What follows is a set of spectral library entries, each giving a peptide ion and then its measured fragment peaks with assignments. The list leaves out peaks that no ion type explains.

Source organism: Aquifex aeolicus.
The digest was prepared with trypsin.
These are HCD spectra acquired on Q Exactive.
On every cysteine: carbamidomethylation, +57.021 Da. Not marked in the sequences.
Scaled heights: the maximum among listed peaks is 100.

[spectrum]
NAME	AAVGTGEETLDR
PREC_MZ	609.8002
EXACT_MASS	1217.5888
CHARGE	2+
	1076.524:16% y10
	977.453:100% y9
	960.435:8% y9-NH3
	959.448:8% y9-H2O
	920.427:31% y8
	819.385:53% y7
	762.368:13% y6
	633.322:18% y5
	529.761:22% y10-H2O++
	504.278:11% y4
	480.224:18% y9-H2O++
	451.711:7% y8-H2O++
	290.145:6% y2
	242.148:9% b3
	215.138:7% internal TL
	197.128:13% internal TL-H2O
	175.119:31% y1
	171.112:8% internal AV
Est. probability: 0.99

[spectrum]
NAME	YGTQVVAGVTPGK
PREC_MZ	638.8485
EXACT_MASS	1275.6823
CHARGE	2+
	1113.620:9% y12
	955.550:9% y10
	938.528:7% y10-NH3
	827.497:43% y9
	728.430:64% y8
	629.362:47% y7
	558.324:26% y6
	549.262:9% b5
	531.259:7% b5-H2O
	521.274:7% a5
	469.279:7% y10-H2O++
	450.198:11% b4
	432.186:14% b4-H2O
	402.234:32% y4
	386.203:7% internal GTQV
	329.181:8% internal TQV
	322.138:11% b3
	311.172:5% internal TQV-H2O
	304.129:8% b3-H2O
	301.187:100% y3
	287.134:7% internal GTQ
	283.175:7% y3-H2O
	269.124:6% internal GTQ-H2O
	230.113:18% internal TQ
	228.134:6% internal QV
	221.092:20% b2
	212.103:10% internal TQ-H2O
	204.134:10% y2
Est. probability: 0.99